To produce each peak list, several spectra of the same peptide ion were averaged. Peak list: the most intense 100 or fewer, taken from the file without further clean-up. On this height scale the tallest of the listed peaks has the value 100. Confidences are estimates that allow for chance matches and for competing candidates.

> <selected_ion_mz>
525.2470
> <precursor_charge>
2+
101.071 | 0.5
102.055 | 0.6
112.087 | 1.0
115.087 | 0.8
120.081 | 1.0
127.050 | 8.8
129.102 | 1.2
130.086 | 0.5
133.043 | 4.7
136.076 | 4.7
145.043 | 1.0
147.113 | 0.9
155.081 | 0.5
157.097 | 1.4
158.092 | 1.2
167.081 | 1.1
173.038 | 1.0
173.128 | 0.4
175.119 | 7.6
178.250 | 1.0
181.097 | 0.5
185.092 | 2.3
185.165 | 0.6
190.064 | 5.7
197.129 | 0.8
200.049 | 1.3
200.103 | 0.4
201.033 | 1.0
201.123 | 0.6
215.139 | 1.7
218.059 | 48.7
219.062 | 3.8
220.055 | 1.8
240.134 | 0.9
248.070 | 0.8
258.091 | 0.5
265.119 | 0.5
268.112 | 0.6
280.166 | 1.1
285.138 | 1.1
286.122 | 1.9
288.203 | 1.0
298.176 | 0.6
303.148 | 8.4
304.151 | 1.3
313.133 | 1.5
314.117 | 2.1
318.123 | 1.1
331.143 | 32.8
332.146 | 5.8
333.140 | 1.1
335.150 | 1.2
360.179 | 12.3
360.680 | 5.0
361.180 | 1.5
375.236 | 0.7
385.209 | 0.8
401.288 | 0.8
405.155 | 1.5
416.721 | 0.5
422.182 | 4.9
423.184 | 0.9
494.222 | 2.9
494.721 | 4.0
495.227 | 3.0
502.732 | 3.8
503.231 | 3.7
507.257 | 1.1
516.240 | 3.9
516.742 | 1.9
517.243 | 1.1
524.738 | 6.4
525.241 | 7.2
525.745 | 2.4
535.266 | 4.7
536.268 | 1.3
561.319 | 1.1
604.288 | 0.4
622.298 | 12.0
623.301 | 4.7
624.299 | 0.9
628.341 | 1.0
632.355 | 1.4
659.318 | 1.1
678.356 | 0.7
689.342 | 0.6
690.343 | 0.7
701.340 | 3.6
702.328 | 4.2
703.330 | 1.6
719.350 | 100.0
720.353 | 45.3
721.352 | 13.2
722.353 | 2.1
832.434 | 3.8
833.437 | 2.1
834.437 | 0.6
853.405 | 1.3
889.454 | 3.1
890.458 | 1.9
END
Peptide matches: {"C[Carbamidomethyl]GLPSLSC[Carbamidomethyl]R": "99%"}
Mods: carbamidomethylation on C1 and carbamidomethylation on C8
Molecular formula: C41H72N14O14S2
Calculated monoisotopic mass: 1048.4794 Da
From protein: Keratin, type I cuticular Ha3-I (KRT33A, O76009)
Residues: 5-13
Taxon: Homo sapiens
Peak identities: 175.119 -> y1; 335.150 -> y2; 422.182 -> y3; 535.266 -> y4; 622.298 -> y5; 719.350 -> y6; 360.179 -> y6²⁺; 832.434 -> y7; 416.721 -> y7²⁺; 889.454 -> y8; 218.059 -> b2; 331.143 -> b3; 158.092 -> y1-NH3; 318.123 -> y2-NH3; 405.155 -> y3-NH3; 604.288 -> y5-H2O; 701.340 -> y6-H2O; 702.328 -> y6-NH3; 200.049 -> b2-H2O; 313.133 -> b3-H2O; 133.043 -> a1; 190.064 -> a2; 303.148 -> a3; 516.240 -> parent-H2O²⁺; 525.241 -> parent²⁺; 157.097 -> internal PS-CO; 167.081 -> internal PS-H2O; 173.128 -> internal SL-CO; 185.092 -> internal PS; 201.123 -> internal SL; 248.070 -> internal SC[Carbamidomethyl]; 280.166 -> internal LPS-H2O; 298.176 -> internal LPS; 385.209 -> internal PSLS; 112.087 -> immonium R-NH3; 219.062 -> b2 M+1; 304.151 -> a3 M+1; 332.146 -> b3 M+1; 360.680 -> y6²⁺ M+1; 361.180 -> y6²⁺ M+2; 423.184 -> y3 M+1; 516.742 -> parent-H2O²⁺ M+1; 517.243 -> parent-H2O²⁺ M+2; 525.745 -> parent²⁺ M+1; 536.268 -> y4 M+1; 623.301 -> y5 M+1; 624.299 -> y5 M+2; 703.330 -> y6-NH3 M+1; 720.353 -> y6 M+1; 721.352 -> y6 M+2; 722.353 -> y6 M+3; 833.437 -> y7 M+1; 834.437 -> y7 M+2; 890.458 -> y8 M+1

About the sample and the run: The material is from Homo sapiens. How were the ions fragmented? By HCD.